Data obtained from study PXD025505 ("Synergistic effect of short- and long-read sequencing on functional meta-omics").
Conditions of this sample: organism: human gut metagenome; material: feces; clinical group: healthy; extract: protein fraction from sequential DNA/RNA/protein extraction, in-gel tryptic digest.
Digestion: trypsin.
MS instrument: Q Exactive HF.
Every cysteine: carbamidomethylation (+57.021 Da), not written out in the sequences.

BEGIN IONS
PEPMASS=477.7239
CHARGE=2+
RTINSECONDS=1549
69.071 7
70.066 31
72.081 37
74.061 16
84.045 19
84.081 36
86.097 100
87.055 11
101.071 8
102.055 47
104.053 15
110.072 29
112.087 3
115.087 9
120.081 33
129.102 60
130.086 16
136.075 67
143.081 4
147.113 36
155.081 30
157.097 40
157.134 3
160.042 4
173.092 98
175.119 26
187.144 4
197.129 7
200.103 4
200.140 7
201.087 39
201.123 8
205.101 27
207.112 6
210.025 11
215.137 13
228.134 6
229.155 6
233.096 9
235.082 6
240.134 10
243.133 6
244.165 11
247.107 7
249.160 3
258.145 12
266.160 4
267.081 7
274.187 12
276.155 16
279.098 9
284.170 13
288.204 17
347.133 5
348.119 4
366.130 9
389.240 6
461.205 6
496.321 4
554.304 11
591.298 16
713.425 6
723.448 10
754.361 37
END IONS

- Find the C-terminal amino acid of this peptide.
  Lysine (K)

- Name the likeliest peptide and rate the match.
  AEYDSLEK
Confidence: 98%
Next best: -

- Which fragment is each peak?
  86.097: immonium L/I | 173.092: a2 | 136.075: immonium Y | 129.102: y1-H2O | 102.055: immonium E | 201.087: b2 | 754.361: y6 | 147.113: y1 | 84.081: immonium K-NH3 | 84.045: immonium E-H2O | 591.298: y5 | 130.086: y1-NH3 | 276.155: y2 | 258.145: y2-H2O | 366.130: int. YDS | 389.240: y3 | 348.119: int. YDS-H2O

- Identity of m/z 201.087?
  mz=201.087; ion=b2; description=the first 2 residues (AE), charge 1+